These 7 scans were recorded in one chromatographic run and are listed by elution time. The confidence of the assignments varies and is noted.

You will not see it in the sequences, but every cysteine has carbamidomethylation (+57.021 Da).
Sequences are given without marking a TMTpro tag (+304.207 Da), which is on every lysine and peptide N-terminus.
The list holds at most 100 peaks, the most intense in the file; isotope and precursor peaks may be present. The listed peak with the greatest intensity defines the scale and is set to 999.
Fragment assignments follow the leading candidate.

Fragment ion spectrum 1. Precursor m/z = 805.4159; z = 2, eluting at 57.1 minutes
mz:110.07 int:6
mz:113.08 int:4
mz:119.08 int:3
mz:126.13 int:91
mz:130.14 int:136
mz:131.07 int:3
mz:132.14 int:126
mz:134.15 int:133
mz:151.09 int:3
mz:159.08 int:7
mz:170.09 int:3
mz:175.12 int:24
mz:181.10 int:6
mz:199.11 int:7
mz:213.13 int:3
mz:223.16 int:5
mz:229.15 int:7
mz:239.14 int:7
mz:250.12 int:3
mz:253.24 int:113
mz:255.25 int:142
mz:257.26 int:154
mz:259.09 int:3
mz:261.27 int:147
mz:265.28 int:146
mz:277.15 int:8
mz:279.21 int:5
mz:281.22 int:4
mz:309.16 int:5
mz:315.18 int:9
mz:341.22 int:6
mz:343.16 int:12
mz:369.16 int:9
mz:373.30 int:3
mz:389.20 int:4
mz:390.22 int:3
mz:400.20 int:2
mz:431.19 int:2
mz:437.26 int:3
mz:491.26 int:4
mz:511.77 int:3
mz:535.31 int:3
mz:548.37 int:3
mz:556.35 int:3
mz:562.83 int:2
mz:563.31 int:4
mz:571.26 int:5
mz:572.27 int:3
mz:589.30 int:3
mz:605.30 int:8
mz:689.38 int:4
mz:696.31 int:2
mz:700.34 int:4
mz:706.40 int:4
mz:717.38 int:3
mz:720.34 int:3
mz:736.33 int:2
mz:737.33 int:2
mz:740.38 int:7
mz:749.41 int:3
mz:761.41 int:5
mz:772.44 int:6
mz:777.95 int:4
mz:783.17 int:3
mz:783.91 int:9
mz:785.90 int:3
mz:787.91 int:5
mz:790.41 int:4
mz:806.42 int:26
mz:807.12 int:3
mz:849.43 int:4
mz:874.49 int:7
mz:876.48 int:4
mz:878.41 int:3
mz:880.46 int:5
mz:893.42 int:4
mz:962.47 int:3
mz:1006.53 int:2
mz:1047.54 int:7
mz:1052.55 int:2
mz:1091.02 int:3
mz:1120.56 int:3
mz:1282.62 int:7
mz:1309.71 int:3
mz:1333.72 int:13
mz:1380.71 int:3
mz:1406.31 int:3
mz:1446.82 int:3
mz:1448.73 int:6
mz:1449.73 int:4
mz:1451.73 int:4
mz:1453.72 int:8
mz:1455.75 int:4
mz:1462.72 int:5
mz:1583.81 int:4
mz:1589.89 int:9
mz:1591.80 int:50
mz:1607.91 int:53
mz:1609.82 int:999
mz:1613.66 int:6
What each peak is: 175.12 y1; 491.26 y5; 605.30 y6; 736.33 y7; 849.43 y8; 1047.54 y10; 563.31 b3; 761.41 b5; 874.49 b6; 535.31 a3; 1609.82 precursor; 126.13 reporter ion; 130.14 reporter ion; 132.14 reporter ion; 134.15 reporter ion
Peptide candidates:
1) GNSPTIMNGSATR | 60%
Neutral mass: 1608.817 Da

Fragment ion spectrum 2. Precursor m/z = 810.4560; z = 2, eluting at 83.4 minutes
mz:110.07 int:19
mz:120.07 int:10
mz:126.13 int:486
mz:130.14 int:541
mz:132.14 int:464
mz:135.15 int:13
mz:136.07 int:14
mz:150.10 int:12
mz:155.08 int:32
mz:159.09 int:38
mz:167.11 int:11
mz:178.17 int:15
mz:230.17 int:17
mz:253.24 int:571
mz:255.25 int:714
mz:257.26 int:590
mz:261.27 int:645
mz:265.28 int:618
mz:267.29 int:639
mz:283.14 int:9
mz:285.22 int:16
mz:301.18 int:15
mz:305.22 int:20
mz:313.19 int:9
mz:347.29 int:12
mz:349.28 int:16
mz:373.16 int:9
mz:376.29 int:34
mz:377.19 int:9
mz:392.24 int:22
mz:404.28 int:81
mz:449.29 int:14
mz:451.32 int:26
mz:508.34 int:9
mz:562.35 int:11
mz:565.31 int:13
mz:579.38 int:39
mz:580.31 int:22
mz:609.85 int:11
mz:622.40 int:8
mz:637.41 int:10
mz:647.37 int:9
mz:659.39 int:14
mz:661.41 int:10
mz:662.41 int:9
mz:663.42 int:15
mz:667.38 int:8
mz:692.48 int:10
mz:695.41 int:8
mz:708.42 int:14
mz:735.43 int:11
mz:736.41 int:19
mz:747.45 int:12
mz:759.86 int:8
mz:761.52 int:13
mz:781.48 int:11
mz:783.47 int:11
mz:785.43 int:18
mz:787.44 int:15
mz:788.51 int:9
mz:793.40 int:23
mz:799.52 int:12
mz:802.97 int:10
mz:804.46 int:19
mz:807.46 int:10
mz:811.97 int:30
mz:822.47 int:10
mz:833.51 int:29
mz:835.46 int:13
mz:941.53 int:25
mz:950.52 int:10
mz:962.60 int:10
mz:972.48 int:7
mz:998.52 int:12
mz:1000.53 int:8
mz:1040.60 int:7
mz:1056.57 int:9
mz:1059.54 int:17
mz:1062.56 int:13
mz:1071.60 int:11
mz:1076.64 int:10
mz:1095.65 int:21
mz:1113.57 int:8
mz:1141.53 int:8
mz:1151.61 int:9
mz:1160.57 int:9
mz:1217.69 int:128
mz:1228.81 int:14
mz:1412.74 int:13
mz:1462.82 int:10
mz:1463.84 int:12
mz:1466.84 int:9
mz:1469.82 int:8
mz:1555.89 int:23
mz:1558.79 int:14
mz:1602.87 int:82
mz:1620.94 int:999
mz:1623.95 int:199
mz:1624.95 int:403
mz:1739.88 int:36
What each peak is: 451.32 y1; 508.34 y2; 785.43 y4; 941.53 y6; 1040.60 y7; 580.31 b3; 736.41 b5; 835.46 b6; 998.52 b7; 126.13 reporter ion; 130.14 reporter ion; 132.14 reporter ion; 135.15 reporter ion
Peptide candidates:
1) GSMVGVYNGK | 45%
Neutral mass: 1618.897 Da

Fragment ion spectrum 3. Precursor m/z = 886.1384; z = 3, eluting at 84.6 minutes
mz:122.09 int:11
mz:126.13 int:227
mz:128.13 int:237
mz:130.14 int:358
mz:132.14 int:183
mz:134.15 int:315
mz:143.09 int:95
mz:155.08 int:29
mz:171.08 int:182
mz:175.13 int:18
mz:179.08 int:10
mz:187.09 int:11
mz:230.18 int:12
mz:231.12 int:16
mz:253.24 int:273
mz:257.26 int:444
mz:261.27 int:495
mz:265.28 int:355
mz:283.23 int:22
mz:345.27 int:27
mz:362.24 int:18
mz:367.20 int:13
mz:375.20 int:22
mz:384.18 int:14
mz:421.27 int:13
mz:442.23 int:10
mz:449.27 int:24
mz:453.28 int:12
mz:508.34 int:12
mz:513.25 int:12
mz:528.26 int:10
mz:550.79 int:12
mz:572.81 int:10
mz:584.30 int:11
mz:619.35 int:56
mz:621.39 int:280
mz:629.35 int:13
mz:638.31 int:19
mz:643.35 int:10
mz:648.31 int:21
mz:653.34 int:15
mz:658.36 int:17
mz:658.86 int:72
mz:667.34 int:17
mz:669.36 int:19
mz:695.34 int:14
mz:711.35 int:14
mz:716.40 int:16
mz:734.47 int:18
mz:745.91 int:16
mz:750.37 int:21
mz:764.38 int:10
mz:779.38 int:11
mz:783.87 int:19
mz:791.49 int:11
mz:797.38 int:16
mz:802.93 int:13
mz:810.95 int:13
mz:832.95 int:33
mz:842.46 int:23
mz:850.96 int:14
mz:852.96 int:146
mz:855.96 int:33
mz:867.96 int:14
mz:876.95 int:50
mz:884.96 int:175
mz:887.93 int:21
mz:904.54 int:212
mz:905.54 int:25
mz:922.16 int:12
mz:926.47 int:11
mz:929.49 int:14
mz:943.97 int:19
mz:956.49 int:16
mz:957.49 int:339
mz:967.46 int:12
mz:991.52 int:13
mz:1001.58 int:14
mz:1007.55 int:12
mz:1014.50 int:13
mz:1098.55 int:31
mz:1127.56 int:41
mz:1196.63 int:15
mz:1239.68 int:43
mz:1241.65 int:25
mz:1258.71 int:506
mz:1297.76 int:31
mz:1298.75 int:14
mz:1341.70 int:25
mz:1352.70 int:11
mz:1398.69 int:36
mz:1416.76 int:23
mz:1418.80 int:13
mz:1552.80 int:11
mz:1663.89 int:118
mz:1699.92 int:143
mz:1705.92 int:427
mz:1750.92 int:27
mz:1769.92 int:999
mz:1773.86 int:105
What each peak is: 508.34 y2; 621.39 y3; 734.47 y4; 791.49 y5; 904.54 y6; 658.36 y11 2+; 1416.76 y12; 1699.92 y15; 362.24 b1; 449.27 b2; 716.40 b5; 957.49 b8; 1127.56 b10; 1341.70 b12; 572.81 y9-NH3 2+; 421.27 a2; 929.49 a8; 442.23 int(P[Oxidation]GLTG); 126.13 reporter ion; 128.13 reporter ion; 130.14 reporter ion; 132.14 reporter ion; 134.15 reporter ion; 905.54 y6 M+1
Peptide candidates:
1) GSP[Oxidation]GPP[Oxidation]GAP[Oxidation]GLTGPP[Oxidation]GSP[Oxidation]GLP[Oxidation]GK | 70%
Neutral mass: 2655.393 Da

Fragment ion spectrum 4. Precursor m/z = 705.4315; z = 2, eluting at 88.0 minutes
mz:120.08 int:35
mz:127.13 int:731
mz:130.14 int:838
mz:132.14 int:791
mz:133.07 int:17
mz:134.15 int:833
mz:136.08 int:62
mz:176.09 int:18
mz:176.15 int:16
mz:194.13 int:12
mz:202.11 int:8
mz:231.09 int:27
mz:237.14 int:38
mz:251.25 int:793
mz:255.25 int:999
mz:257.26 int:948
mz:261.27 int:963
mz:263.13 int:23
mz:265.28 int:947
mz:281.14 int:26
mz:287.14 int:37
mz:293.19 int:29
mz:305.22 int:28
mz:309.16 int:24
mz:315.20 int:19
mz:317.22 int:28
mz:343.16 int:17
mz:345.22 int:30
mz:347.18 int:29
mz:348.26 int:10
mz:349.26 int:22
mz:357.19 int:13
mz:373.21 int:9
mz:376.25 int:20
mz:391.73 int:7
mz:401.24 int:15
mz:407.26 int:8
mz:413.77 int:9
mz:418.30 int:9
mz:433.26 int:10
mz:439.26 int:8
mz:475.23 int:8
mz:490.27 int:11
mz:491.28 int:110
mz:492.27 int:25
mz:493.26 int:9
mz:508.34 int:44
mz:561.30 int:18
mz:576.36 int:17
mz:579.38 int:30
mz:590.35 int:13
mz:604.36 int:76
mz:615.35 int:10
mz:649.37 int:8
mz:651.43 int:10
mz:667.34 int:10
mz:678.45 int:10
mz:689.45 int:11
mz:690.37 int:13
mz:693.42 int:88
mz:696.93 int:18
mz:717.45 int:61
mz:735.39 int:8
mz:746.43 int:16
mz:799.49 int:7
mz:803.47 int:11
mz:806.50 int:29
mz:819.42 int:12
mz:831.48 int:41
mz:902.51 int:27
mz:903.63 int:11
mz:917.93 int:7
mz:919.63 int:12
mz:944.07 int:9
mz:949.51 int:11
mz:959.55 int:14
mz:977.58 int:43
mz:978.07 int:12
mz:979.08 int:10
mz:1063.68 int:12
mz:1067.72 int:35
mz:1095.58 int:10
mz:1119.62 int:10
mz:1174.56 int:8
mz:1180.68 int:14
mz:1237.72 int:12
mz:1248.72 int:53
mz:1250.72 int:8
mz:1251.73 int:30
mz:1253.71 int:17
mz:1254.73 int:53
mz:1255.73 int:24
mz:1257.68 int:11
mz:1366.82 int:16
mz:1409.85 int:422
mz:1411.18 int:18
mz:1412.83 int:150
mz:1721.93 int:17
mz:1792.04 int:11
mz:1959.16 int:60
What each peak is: 508.34 y2; 579.38 y3; 693.42 y4; 806.50 y5; 376.25 b1; 491.28 b2; 604.36 b3; 717.45 b4; 831.48 b5; 902.51 b6; 959.55 b7; 348.26 a1; 576.36 a3; 689.45 a4; 696.93 precursor-NH3 2+; 1409.85 precursor; 127.13 reporter ion; 130.14 reporter ion; 132.14 reporter ion; 134.15 reporter ion
Peptide candidates:
1) ADLINAGK | 85%
Precursor mass error: -3.6 ppm | Share of listed intensity explained: 41% | Bond coverage: 7 of 7 | Neutral mass: 1408.848 Da | Order not fixed by the main ion series: none

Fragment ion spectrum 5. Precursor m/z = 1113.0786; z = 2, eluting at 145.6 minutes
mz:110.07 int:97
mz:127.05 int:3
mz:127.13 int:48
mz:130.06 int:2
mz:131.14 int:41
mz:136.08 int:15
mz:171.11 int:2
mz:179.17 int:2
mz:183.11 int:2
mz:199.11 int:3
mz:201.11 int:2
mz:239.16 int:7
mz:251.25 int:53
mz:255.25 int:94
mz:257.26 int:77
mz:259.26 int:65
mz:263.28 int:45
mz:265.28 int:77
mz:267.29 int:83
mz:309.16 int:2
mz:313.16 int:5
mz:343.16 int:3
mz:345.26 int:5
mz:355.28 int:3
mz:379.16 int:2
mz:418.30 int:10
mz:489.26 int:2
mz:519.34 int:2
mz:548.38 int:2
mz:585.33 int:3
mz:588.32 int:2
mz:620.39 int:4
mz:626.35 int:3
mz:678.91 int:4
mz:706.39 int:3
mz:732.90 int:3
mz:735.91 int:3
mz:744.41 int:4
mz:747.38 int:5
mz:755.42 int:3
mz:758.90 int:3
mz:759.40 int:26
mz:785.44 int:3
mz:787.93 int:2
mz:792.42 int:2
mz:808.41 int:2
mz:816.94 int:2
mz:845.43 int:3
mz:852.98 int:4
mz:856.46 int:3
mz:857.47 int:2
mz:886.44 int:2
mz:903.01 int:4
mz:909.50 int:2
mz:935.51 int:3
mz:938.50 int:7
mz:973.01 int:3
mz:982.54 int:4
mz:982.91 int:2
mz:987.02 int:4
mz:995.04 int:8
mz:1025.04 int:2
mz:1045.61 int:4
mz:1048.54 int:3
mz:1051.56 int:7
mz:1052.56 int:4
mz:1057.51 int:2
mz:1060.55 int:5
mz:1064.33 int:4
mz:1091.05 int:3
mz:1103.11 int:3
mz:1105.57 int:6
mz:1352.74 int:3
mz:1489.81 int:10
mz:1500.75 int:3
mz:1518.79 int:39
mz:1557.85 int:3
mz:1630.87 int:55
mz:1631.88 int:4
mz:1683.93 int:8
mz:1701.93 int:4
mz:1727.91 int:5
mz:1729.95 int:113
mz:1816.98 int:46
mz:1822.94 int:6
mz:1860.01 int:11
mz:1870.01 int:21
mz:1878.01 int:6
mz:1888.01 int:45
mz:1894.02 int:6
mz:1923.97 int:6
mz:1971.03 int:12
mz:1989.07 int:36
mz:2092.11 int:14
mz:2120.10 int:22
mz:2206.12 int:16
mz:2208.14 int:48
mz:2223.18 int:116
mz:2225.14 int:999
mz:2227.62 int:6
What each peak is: 418.30 b1; 620.39 b3; 759.40 b11 2+; 1630.87 b12; 1729.95 b13; 1816.98 b14; 1888.01 b15; 1989.07 b16; 995.04 b16 2+; 2120.10 b17; 1060.55 b17 2+; 1500.75 b11-NH3; 856.46 b13-H2O 2+; 1870.01 b15-H2O; 935.51 b15-H2O 2+; 1971.03 b16-H2O; 1051.56 b17-H2O 2+; 1860.01 a15; 2092.11 a17; 2225.14 precursor; 343.16 int(DLN); 110.07 H immonium; 136.08 Y immonium; 127.13 reporter ion; 131.14 reporter ion; 1631.88 b12 M+1
Peptide candidates:
1) LTTPTYGDLNHLVSATMS | 90%
Precursor mass error: +2.5 ppm | Share of listed intensity explained: 64% | Bond coverage: 9 of 17 | Neutral mass: 2224.143 Da | Order not fixed by the main ion series: P4-H11

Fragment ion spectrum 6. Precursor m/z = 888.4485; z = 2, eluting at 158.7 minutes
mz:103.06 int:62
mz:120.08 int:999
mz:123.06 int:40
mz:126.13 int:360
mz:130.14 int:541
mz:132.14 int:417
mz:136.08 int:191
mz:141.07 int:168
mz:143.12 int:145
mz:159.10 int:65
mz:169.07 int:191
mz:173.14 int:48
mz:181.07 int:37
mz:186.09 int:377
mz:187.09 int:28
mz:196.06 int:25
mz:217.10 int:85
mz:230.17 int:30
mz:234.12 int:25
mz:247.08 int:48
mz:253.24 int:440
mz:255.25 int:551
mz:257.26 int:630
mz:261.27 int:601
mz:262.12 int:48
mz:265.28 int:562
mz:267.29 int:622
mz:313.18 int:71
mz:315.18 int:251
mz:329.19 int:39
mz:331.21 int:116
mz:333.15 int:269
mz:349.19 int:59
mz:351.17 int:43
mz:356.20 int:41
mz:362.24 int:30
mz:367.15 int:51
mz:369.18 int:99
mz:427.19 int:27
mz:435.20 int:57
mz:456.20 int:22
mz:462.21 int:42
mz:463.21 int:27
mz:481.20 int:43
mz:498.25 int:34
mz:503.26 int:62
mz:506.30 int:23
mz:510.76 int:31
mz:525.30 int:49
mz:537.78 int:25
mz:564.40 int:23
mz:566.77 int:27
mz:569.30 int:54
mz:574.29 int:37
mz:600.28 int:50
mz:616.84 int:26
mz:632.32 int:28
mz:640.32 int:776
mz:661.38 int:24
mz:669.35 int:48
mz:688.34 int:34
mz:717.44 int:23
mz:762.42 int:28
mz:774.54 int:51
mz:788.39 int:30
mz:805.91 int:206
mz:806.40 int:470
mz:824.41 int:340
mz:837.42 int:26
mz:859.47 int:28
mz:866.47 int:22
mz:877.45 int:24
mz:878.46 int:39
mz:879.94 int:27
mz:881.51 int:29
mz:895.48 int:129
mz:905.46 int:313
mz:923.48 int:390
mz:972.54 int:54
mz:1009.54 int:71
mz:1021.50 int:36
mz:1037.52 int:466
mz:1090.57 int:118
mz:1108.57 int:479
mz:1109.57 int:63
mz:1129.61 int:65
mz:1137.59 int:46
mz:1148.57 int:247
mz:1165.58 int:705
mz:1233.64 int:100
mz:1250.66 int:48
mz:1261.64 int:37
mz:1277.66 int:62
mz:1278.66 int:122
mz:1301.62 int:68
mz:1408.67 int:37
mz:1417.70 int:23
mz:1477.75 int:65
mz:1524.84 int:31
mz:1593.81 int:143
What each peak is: 351.17 y3; 362.24 b1; 525.30 b2; 640.32 b3; 824.41 b5; 923.48 b6; 1037.52 b7; 1108.57 b8; 1165.58 b9; 1278.66 b10; 333.15 y3-H2O; 481.20 y4-NH3; 1021.50 y10-H2O; 806.40 b5-H2O; 905.46 b6-H2O; 1148.57 b9-NH3; 1261.64 b10-NH3; 1593.81 b13-NH3; 895.48 a6; 1137.59 a9; 879.94 precursor-NH3 2+; 186.09 int(NA); 356.20 int(NAGI); 120.08 F immonium; 136.08 Y immonium; 126.13 reporter ion; 130.14 reporter ion; 132.14 reporter ion; 187.09 int(NA) M+1; 1109.57 b8 M+1
Peptide candidates:
1) GYDPSVNAGIFNAF | 99%
Precursor mass error: -1.5 ppm | Share of listed intensity explained: 54% | Bond coverage: 10 of 13 | Neutral mass: 1774.882 Da | Order not fixed by the main ion series: P4-S5, N12-F14

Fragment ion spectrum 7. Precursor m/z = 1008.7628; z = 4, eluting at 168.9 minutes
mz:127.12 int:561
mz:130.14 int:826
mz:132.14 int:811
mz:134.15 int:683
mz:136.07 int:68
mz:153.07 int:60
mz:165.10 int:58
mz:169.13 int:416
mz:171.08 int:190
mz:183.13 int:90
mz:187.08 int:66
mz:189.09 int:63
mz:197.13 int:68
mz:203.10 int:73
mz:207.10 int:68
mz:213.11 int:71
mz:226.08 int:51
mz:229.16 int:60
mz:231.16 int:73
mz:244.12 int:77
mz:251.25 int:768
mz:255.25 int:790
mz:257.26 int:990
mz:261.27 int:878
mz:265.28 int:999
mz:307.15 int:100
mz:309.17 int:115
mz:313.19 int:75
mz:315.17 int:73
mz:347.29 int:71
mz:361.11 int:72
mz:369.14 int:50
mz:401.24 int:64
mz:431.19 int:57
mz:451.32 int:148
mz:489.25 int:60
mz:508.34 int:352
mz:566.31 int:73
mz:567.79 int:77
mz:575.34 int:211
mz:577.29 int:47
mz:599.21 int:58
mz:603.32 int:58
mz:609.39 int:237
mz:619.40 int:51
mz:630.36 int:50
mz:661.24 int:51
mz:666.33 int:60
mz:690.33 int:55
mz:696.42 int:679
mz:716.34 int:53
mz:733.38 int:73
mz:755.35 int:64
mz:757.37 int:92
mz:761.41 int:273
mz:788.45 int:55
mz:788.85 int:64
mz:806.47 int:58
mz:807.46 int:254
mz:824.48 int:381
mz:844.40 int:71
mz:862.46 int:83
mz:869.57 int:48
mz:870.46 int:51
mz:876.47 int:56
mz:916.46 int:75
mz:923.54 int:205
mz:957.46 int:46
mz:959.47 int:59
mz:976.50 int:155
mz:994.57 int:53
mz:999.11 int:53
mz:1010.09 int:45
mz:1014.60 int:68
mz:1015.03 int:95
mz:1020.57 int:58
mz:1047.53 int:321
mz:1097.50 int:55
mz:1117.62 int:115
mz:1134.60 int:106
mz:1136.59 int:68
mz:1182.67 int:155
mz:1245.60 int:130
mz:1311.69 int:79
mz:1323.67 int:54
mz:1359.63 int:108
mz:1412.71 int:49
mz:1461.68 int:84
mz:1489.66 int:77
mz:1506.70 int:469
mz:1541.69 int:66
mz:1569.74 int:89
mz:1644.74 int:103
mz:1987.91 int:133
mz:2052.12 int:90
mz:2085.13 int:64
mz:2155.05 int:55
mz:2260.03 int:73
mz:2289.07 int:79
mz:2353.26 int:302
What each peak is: no ion series assigned
Peptide candidates: unidentified
Neutral mass: 4031.022 Da

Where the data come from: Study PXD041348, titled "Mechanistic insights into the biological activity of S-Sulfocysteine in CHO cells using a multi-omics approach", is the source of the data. Organism: Cricetulus griseus. Recorded for this sample: run type: fraction series; strain: CHO-K1 GS; material: cells; extract: tryptic peptides, high pH reversed-phase fraction; fraction: fraction 3. Digestion enzyme: trypsin. Instrument | timsTOF Pro.